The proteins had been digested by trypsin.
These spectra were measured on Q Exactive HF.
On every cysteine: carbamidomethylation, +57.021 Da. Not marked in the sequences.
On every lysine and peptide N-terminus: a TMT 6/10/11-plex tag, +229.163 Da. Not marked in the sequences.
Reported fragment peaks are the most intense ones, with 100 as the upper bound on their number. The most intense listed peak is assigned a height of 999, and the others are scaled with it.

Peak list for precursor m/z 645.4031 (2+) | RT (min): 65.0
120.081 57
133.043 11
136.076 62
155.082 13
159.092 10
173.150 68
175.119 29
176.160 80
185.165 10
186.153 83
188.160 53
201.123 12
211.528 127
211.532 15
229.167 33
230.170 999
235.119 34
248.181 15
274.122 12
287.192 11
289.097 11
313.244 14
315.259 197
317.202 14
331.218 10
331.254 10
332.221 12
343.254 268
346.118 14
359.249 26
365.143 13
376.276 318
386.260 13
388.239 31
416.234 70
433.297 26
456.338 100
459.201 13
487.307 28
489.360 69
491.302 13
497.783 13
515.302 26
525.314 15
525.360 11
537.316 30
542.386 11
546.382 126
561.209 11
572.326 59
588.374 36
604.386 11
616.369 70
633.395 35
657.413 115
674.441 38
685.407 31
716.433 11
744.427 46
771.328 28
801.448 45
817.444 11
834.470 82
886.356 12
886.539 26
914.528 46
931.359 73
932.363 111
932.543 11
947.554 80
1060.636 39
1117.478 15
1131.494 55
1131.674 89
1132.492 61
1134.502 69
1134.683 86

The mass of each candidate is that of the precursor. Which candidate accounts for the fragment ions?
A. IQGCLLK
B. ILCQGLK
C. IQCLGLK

Pick B, ILCQGLK.

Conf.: very high
Interpreted peaks: 133.04 is imm(C(cam)); 230.17 is cleaved tag; 315.26 is a1; 343.25 is b1; 346.12 is internal CQG; 359.25 is y1-NH3; 376.28 is y1; 456.34 is b2; 459.20 is internal LCQG; 489.36 is y2; 546.38 is y3; 588.37 is a3; 616.37 is b3; 657.41 is y4-NH3; 674.44 is y4; 716.43 is a4; 744.43 is b4; 801.45 is b5; 817.44 is y5-NH3; 834.47 is y5; 886.54 is a6; 914.53 is b6; 947.55 is y6